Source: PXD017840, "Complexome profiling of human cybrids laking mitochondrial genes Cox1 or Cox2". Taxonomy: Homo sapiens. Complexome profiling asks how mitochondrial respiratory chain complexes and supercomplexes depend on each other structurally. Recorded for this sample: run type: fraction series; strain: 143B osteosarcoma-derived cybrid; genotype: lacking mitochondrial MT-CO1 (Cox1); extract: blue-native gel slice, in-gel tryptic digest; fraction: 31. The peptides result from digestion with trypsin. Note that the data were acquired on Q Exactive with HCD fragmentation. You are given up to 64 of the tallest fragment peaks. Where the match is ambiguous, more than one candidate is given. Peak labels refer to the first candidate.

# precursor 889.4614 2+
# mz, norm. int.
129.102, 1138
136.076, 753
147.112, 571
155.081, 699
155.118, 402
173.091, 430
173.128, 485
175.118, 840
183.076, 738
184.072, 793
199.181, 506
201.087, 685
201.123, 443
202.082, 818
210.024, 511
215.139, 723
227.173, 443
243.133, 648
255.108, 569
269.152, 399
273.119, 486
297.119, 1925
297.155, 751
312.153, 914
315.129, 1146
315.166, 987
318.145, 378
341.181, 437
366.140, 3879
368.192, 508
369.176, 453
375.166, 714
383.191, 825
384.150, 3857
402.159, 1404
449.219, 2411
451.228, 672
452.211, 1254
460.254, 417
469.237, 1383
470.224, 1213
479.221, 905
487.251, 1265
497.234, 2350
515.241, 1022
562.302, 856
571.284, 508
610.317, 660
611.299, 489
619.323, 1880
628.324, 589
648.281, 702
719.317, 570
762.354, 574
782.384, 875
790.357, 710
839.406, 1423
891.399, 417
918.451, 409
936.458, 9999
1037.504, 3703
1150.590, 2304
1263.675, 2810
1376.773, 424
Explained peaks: 936.458 (y9), 384.150 (b4-H2O), 1037.504 (y10), 1263.675 (y12), 449.219 (y4), 497.234 (b5-H2O), 1150.590 (y11), 297.119 (b3-H2O), 619.323 (y6), 839.406 (y8), 402.159 (b4), 487.251 (a5), 315.129 (b3), 129.102 (y1-H2O), 515.241 (b5), 315.166 (internal-NSI), 782.384 (y7), 562.302 (y5), 202.082 (internal-NS), 184.072 (internal-NS-H2O), 136.076 (imm Y), 297.155 (internal-NSI-H2O), 183.076 (b2-H2O), 215.139 (internal-IT), 375.166 (internal-PGYG), 648.281 (internal-PGYGLC(+57.02)), 155.081 (internal-PG), 201.087 (b2), 610.317 (b6-H2O), 628.324 (b6), 147.112 (y1), 255.108 (internal-ANS-H2O), 199.181 (internal-II-CO), 611.299 (b6-NH3), 273.119 (internal-ANS), 201.123 (y2-NH3), 227.173 (internal-II), 173.091 (a2), 318.145 (internal-PGY)
Best hit: EANSIIITPGYGLC(+57.02)AAK 0.99
Mods: carbamidomethylation on C14; Chemical formula: C78H128N20O25S; Calculated monoisotopic mass: 1776.9080 Da; Explained intensity: 73%; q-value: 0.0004; From protein: NAD(P) transhydrogenase, mitochondrial (NNT, Q13423); Location: 923-939; Precursor neutral mass: 1776.908 Da; Order taken from the database: E1-A2, C14-A16